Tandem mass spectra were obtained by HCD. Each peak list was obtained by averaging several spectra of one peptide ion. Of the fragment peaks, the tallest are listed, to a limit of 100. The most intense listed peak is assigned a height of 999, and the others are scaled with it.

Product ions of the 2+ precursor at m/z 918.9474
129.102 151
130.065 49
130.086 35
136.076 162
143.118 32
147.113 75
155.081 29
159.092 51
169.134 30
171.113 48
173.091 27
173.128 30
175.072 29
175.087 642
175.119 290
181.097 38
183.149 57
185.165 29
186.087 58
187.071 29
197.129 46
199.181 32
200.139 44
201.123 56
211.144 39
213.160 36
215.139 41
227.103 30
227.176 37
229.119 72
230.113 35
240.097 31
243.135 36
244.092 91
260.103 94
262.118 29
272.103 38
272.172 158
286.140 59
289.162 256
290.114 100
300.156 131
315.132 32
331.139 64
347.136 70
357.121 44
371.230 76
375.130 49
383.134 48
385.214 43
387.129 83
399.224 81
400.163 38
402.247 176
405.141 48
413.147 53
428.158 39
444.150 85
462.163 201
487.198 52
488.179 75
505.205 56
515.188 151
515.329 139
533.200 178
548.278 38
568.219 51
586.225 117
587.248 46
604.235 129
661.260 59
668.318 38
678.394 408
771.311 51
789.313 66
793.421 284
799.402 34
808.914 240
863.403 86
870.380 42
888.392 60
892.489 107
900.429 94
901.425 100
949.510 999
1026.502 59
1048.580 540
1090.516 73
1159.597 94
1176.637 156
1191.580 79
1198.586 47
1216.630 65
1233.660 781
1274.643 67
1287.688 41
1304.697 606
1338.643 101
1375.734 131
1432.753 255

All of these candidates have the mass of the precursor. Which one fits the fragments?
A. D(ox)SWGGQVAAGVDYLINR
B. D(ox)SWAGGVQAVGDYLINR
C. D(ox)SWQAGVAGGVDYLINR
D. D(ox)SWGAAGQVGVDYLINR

D, that is, D(ox)SWGAAGQVGVDYLINR.

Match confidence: 99%
Annotation: 136.08 [imm. Y], 159.09 [imm. W], 175.12 [y1], 186.09 [int. GQ], 199.18 [int. LI-CO], 227.18 [int. LI], 289.16 [y2], 331.14 [int. SWG], 387.13 [b3-H2O], 402.25 [y3], 405.14 [b3], 444.15 [b4-H2O], 462.16 [b4], 505.21 [a5], 515.19 [b5-H2O], 515.33 [y4], 533.20 [b5], 586.23 [b6-H2O], 604.24 [b6], 661.26 [b7], 678.39 [y5], 771.31 [b8-H2O], 789.31 [b8], 793.42 [y6], 870.38 [b9-H2O], 888.39 [b9], 892.49 [y7], 949.51 [y8], 1048.58 [y9], 1176.64 [y10], 1216.63 [y11-NH3], 1233.66 [y11], 1304.70 [y12], 1375.73 [y13], 1432.75 [y14]